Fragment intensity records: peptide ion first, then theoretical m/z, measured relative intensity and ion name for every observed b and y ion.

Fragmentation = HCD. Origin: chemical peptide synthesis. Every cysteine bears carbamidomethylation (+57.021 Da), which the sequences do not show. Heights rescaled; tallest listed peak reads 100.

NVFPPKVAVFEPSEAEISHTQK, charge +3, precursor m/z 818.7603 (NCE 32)
138.0893 2 y2++
147.1128 23 y1+
214.1186 100 b2+
275.1714 2 y2+
361.1870 41 b3+
376.2191 7 y3+
457.2405 15 y8++
513.2780 35 y4+
521.7618 7 y9++
600.3100 40 y5+
613.8042 19 y11++
663.3663 1 b12++
678.3255 6 y12++
713.3940 13 y6+
751.8597 4 y13++
771.4036 4 b14++
801.3939 4 y14++
842.4366 9 y7+
871.4434 4 b16++
913.4738 7 y8+
999.0206 36 y18++
1040.0309 15 b19++
1042.5164 8 y9+
1047.5470 1 y19++
1090.5548 2 b20++
1129.5483 10 y10+
1170.6154 2 y21++
1226.6012 41 y11+
1228.6725 1 b11+
1355.6438 6 y12+
1502.7122 13 y13+
1541.7998 2 b14+
1601.7805 8 y14+
1672.8177 7 y15+

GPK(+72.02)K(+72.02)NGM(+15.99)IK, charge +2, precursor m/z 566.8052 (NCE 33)
147.1128 77 y1+
155.0815 35 b2+
260.1969 9 y2+
355.1976 100 b3+
437.2104 12 b7++
464.2537 19 y4+
489.7681 10 y7++
538.2944 30 y8++
555.3137 24 b4+
578.2966 51 y5+
778.4128 55 y6+
978.5289 41 y7+

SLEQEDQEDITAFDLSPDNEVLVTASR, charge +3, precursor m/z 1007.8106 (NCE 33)
175.1190 5 y1+
201.1234 19 b2+
262.1510 6 y2+
330.1660 8 b3+
333.1881 10 y3+
434.2358 30 y4+
458.2245 6 b4+
533.3042 19 y5+
587.2672 8 b5+
600.8146 10 y11++
644.3306 1 y12++
646.3882 27 y6+
702.2941 5 b6+
745.4567 21 y7+
830.3527 5 b7+
874.4993 7 y8+
959.3953 7 b8+
988.5422 24 y9+
1074.4222 12 b9+
1103.5691 10 y10+
1187.5062 4 b10+
1200.6219 100 y11+
1287.6539 39 y12+
1359.5911 1 b12+
1400.7380 8 y13+
1515.7649 9 y14+
1662.8334 2 y15+

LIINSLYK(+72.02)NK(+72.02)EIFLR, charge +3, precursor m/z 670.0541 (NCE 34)
175.1190 59 y1+
227.1754 59 b2+
288.2030 20 y2+
339.2027 6 y5++
340.2595 9 b3+
435.2714 72 y3+
439.2607 8 y6++
454.3024 5 b4+
541.3344 15 b5+
548.3555 78 y4+
596.3402 8 y8++
677.3981 100 y5+
734.4139 15 y10++
877.5142 51 y6+
991.5571 87 y7+
1191.6732 35 y8+
1354.7366 30 y9+
1554.8527 8 y11+

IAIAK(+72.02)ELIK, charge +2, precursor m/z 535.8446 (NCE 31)
147.1128 53 y1+
185.1284 96 b2+
260.1969 21 y2+
351.7234 4 y5++
369.2496 2 b4+
373.2809 14 y3+
387.2420 2 y6++
443.7840 21 y7++
502.3235 12 y4+
698.4083 14 b6+
702.4396 49 y5+
773.4767 97 y6+
811.4924 7 b7+
886.5608 100 y7+
957.5979 63 y8+

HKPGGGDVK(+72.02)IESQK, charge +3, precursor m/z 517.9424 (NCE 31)
147.1128 56 y1+
239.1321 3 b5++
266.1612 27 b2+
267.6428 2 b6++
275.1714 8 y2+
302.6687 5 y5++
325.1562 59 b7++
362.2034 40 y3+
363.2139 10 b3+
374.6905 5 b8++
402.7267 34 y6++
452.2609 14 y7++
474.7485 45 b9++
491.2460 49 y4+
509.7744 1 y8++
534.2783 6 b6+
595.3066 1 y11++
595.8118 1 b11++
604.3301 100 y5+
639.3279 7 b12++
643.8329 8 y12++
649.3052 24 b7+
707.8804 4 y13++
748.3737 21 b8+
804.4462 50 y6+
903.5146 8 y7+
948.4897 13 b9+
1018.5415 3 y8+
1061.5739 1 b10+
1075.5630 1 y9+
1132.5845 1 y10+
1189.6060 2 y11+
1190.6165 3 b11+

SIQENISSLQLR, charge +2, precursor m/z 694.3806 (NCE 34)
175.1190 39 y1+
201.1234 4 b2+
288.2030 1 y2+
329.1819 6 b3+
408.7505 1 y7++
416.2616 2 y3+
572.2675 2 b5+
616.3777 100 y5+
685.3515 1 b6+
703.4097 1 y6+
772.3835 1 b7+
816.4938 47 y7+
972.4996 2 b9+
1059.5793 68 y9+

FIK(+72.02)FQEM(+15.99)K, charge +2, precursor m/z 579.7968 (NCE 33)
147.1128 23 y1+
261.1598 58 b2+
294.1482 32 y2+
423.1908 21 y3+
449.7206 18 y6++
461.2758 31 b3+
506.2626 9 y7++
551.2494 24 y4+
608.3442 2 b4+
698.3178 86 y5+
736.4028 3 b5+
865.4454 2 b6+
898.4339 100 y6+
1011.5179 9 y7+